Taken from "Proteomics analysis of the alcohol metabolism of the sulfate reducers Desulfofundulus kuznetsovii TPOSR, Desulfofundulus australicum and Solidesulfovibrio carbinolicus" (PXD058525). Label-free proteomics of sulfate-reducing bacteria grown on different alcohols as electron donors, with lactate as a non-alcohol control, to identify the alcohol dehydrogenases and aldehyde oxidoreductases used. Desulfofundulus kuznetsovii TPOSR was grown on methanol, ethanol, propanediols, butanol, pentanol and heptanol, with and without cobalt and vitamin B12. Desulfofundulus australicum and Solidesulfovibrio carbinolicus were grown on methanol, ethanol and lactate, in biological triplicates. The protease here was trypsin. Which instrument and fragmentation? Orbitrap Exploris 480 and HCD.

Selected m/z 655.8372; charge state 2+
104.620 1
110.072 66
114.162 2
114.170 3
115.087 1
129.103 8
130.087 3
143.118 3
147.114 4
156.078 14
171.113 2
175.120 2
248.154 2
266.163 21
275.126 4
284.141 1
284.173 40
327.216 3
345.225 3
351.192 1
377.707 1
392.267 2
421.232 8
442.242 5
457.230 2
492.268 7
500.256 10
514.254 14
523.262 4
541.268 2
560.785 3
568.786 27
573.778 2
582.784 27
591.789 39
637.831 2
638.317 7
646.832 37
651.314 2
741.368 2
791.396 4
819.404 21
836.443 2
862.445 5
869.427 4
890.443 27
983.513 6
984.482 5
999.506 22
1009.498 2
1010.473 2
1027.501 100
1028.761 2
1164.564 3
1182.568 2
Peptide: GLRDTFEAHHK
Certainty: very high, 99%
Elemental formula: C57H87N19O17
Theoretical neutral mass: 1309.6527 Da
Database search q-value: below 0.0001
Source protein: Clp protease ClpC (C3Y92_06035, A0A4P6HI48)
Position in protein: 458-468
Residues whose order the peaks leave open: G1-L2, T5-E7
Labelled peaks:
  110.072 immonium H
  129.103 y1-H2O
  130.087 y1-NH3
  143.118 a2
  147.114 y1
  171.113 b2
  266.163 y2-H2O
  275.126 int(HH)
  284.173 y2
  327.216 b3
  421.232 y3
  442.242 b4
  492.268 y4
  514.254 b9++
  573.778 b10-H2O++
  582.784 b10++
  646.832 precursor-H2O++
  819.404 b7
  862.445 a8
  869.427 y7
  890.443 b8
  999.506 a9
  1009.498 b9-H2O
  1010.473 b9-NH3
  1027.501 b9
  1164.564 b10